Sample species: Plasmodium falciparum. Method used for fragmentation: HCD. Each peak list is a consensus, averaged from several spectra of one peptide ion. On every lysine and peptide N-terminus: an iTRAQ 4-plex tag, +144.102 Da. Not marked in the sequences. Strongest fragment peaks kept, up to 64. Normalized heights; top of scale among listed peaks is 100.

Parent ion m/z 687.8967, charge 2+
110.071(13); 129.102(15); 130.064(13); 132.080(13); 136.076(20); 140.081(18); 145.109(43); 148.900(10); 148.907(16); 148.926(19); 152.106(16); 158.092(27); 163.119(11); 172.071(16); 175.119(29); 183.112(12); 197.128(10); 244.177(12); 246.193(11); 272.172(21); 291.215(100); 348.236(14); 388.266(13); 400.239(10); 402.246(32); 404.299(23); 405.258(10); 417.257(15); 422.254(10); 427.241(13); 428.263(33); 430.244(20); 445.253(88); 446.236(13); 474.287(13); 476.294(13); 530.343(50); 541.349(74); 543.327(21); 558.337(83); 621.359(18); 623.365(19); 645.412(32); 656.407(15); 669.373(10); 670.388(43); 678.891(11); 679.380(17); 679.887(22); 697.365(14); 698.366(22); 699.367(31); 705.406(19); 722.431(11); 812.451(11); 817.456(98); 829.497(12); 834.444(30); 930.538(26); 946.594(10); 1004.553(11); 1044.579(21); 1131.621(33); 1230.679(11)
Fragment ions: y1 (175.119) | y2 (272.172) | y4 (428.263) | y5 (541.349) | y6 (670.388) | y7 (817.456) | y8 (930.538) | y9 (1044.579) | y10 (1131.621) | b1 (244.177) | b3 (445.253) | b4 (558.337) | b5 (705.406) | b6 (834.444) | b8 (1004.553) | y1-17 (158.092) | b3-18 (427.241) | a3 (417.257) | a4 (530.343) | precursor-18^2 (678.891) | precursor-17^2 (679.380) | int(VP) (197.128) | whole tag (145.109) | precursor-17^2 isotope (679.887)
Assignment: VSNIFELGVPR, 99%
PTMs: only the fixed ones; Theoretical neutral mass: 1373.7789 Da; Explained intensity: 54%; Cleavages seen: 10 of 10; Order taken from the database: none